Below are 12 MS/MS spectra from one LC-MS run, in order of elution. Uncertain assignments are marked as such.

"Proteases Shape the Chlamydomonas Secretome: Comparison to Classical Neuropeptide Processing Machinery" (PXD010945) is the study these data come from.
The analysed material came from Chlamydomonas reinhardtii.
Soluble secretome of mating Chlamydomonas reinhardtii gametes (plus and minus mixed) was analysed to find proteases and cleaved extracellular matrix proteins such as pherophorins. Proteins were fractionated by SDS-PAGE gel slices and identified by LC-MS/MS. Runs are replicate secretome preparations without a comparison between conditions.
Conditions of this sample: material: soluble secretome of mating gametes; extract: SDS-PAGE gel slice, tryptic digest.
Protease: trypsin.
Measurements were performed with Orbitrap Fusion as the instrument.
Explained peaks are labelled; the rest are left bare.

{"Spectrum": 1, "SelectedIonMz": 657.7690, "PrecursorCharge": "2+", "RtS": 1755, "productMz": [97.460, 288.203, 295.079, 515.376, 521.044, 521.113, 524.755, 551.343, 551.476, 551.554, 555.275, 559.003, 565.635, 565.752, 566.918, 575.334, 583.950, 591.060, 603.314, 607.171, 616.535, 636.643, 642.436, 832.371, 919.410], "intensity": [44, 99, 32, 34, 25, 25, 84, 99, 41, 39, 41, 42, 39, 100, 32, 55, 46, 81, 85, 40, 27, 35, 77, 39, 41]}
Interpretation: unidentified

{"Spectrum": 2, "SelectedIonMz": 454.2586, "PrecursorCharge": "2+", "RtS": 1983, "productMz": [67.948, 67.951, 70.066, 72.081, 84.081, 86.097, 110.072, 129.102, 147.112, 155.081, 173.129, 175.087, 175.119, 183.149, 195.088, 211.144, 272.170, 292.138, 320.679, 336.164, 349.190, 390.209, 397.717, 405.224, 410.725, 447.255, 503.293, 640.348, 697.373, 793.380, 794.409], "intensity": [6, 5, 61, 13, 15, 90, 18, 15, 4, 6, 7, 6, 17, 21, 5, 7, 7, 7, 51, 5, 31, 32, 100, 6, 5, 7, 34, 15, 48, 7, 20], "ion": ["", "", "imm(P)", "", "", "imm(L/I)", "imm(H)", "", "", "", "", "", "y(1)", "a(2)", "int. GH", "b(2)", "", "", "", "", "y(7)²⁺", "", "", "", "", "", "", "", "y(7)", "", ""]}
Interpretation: PLSAGHGLR - possible; or PLGLHNTR - unlikely

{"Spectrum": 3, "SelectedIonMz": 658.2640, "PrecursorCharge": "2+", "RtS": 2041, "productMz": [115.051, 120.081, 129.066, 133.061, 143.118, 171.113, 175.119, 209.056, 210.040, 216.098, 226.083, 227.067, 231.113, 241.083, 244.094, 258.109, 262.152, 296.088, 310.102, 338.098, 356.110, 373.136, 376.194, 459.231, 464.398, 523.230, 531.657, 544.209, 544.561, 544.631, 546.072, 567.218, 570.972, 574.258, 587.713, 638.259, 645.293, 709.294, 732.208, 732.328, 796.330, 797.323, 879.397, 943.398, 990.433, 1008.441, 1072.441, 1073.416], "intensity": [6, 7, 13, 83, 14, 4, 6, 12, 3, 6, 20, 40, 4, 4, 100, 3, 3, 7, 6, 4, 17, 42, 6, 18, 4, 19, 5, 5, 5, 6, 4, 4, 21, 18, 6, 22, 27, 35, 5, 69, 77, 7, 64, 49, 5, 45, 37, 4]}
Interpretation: not identified

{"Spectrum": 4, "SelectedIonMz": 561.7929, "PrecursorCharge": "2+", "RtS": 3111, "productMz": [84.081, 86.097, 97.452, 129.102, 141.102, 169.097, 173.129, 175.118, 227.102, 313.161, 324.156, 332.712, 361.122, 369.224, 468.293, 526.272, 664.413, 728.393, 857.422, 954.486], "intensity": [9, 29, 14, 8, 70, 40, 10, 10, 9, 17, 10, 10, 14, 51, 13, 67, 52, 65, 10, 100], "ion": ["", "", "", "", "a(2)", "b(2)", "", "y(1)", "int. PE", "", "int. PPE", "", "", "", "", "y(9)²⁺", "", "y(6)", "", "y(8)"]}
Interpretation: APPEPEEVVR - probable
Precursor mass error: -0.4 ppm

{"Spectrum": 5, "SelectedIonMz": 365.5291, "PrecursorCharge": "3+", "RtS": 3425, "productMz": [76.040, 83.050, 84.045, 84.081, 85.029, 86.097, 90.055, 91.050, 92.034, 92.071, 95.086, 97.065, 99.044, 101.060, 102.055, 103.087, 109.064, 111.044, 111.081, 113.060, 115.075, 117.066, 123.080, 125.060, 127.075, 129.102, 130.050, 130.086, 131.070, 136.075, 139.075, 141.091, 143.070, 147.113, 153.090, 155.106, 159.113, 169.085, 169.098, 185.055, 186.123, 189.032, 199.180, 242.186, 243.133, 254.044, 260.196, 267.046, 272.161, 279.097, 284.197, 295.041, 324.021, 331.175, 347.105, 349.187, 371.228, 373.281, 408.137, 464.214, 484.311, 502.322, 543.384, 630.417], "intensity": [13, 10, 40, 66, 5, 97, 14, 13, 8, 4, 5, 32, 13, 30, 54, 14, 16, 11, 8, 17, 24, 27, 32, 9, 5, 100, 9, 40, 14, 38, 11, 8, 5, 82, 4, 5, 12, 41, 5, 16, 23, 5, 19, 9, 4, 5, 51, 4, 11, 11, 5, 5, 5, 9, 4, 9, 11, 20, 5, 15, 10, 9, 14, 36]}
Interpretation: unidentified

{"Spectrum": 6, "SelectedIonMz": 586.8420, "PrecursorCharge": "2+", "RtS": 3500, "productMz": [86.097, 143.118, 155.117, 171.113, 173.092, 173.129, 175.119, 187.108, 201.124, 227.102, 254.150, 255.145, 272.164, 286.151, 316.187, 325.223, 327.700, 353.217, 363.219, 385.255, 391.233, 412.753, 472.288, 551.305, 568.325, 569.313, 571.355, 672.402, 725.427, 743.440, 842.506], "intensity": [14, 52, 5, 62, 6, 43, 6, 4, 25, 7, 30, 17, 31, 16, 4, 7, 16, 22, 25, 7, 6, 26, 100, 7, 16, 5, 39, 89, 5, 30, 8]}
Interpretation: no peptide assigned

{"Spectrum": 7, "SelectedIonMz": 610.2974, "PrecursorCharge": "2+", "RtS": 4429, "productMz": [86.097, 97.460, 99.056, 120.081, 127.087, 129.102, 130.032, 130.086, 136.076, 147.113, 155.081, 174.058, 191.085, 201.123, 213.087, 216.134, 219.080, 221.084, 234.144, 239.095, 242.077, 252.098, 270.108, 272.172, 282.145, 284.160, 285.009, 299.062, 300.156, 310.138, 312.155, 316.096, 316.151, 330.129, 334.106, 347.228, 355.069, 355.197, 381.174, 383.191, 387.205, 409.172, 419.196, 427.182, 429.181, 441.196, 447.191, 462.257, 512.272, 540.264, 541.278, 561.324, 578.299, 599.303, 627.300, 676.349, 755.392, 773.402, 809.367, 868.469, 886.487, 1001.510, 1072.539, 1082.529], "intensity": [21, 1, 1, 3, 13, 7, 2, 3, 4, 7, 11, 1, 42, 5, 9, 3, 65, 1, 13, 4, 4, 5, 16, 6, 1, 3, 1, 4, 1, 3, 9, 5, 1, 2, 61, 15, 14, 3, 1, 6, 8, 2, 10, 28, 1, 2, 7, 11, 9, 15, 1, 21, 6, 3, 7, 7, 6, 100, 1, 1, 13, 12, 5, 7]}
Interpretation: not identified

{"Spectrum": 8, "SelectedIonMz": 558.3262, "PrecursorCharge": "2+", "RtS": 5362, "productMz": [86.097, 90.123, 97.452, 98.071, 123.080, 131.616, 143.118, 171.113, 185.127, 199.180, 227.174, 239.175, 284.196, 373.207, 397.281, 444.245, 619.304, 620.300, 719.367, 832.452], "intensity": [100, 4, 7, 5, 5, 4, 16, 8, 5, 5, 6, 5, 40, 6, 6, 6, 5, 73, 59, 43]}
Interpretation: not identified

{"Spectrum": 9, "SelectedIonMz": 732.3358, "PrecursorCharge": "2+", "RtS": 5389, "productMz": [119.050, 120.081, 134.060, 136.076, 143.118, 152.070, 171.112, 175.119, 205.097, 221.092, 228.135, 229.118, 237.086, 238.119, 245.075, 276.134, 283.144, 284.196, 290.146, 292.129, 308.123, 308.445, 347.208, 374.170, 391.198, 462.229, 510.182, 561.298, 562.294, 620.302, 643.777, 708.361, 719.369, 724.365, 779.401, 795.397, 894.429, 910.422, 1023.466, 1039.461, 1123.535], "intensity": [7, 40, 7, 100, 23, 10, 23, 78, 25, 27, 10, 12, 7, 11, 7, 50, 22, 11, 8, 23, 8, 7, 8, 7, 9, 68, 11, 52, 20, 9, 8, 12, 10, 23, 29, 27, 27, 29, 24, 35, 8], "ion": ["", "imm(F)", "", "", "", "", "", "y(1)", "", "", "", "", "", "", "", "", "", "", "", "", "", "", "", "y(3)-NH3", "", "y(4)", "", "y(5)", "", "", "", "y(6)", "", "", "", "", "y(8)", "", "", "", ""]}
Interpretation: DDEPLGEFVASER - probable
Precursor mass error: -0.4 ppm

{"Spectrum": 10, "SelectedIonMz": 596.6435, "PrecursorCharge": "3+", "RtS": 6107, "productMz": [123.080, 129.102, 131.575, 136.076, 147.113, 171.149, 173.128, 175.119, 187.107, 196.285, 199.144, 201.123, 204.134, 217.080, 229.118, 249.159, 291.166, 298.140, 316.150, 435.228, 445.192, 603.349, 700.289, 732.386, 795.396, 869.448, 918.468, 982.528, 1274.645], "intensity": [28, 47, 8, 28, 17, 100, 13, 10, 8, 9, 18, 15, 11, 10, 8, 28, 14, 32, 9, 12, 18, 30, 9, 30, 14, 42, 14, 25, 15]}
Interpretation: unidentified

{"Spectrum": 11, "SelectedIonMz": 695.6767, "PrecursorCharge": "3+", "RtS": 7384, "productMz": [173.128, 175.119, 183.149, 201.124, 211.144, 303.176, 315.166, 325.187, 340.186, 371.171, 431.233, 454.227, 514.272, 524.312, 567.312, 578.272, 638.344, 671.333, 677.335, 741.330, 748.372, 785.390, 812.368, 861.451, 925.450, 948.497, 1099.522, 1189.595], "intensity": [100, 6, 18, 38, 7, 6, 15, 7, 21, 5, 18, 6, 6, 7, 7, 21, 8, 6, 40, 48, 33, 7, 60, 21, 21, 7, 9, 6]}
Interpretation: unassigned

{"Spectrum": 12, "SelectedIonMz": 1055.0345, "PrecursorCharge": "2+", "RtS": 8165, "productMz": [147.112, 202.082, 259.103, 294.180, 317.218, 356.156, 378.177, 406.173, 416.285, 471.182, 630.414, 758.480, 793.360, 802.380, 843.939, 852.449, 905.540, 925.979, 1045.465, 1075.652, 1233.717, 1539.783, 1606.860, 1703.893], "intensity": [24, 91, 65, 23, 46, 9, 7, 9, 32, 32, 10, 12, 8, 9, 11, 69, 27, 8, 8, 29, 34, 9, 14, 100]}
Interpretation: unassigned